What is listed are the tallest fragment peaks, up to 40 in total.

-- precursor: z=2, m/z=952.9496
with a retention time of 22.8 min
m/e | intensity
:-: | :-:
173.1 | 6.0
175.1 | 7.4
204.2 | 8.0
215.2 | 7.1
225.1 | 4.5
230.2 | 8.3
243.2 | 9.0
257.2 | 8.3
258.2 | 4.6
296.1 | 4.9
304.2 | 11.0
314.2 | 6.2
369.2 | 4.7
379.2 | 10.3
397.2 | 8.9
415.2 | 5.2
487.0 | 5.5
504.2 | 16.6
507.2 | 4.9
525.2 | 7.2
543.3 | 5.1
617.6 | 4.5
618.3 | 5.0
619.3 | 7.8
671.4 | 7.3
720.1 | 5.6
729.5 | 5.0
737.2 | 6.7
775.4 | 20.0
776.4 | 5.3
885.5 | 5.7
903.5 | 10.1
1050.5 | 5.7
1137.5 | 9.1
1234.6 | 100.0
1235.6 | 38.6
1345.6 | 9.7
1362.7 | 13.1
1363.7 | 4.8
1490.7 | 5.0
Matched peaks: 175.1 is y1 +R | 304.2 is y2 +E | 504.2 is y4 +AE | 619.3 is y5 +D | 775.4 is y7 +GV | 903.5 is y8 +Q | 1050.5 is y9 +F | 1137.5 is y10 +S | 1234.6 is y11 +P | 1362.7 is y12 +Q | 1490.7 is y13 +Q | 243.2 is b2 +EL | 314.2 is b3 +A | 543.3 is b5 +TQ | 671.4 is b6 +Q | 885.5 is y8-H2O | 1345.6 is y12-NH3 | 225.1 is b2-H2O | 296.1 is b3-H2O | 397.2 is b4-H2O | 525.2 is b5-H2O | 215.2 is a2 | 776.4 is y7 13C | 1235.6 is y11 13C | 1363.7 is y12 13C
Sequence: ELATQQPSFQGVDAEER
Posterior probability: 99%
Modified residues: none; Chemical formula: C80H125N23O31; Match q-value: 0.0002; Source protein: Leucine-rich repeat-containing protein 66 (Lrrc66, Q8K0B3); Taxon: Mus musculus; Measured neutral mass: 1903.885 Da; Order taken from the database: E1-L2, G11-V12, A14-E15

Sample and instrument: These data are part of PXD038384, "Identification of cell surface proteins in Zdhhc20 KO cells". Source species: Mus musculus. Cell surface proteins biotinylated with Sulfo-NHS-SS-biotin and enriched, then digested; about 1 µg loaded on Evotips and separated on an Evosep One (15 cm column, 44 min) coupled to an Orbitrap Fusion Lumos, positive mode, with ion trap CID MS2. Recorded for this sample: material: pancreatic cancer cells; genotype: wild type (parental); extract: cell surface biotinylation enrichment. Proteins were proteolysed with trypsin. The instrument was Orbitrap Fusion Lumos, and the fragmentation method was HCD. The fragment scans are low resolution (about ±0.5 m/z).